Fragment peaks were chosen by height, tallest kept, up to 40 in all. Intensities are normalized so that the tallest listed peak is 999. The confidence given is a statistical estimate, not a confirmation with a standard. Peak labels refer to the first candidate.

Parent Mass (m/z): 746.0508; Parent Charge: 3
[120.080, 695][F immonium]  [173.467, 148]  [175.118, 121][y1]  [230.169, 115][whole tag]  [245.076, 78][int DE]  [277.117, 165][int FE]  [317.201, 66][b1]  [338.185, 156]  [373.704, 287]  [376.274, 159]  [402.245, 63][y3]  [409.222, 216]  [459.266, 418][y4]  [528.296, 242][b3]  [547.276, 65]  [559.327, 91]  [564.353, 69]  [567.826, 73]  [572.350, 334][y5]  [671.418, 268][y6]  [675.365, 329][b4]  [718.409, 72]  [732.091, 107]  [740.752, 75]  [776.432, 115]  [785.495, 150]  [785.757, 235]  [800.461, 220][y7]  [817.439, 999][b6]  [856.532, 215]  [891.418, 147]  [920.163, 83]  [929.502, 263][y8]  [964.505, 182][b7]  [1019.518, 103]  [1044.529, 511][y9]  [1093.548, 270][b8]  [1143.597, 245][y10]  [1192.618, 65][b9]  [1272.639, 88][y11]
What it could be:
#1 (+229.16)-SPNFAAFEVDEEVLGNLR (99%)
Modified residues: a TMT 6/10/11-plex tag on the N-terminus
Elemental formula: C97[13C]4H155N24[15N]O32
Precursor mass error: -3.1 ppm
Backbone bonds with an ion: 14 of 17
Protein match: ATP synthase subunit gamma (CTHT_0057740, G0SCM3)
Precursor neutral mass: 2235.131 Da
Peptide ends: one end was not made by the enzyme

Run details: Sampled organism(s): Thermochaetoides thermophila. The peptides result from digestion with trypsin. Note that the data were acquired on Q Exactive Plus with HCD fragmentation.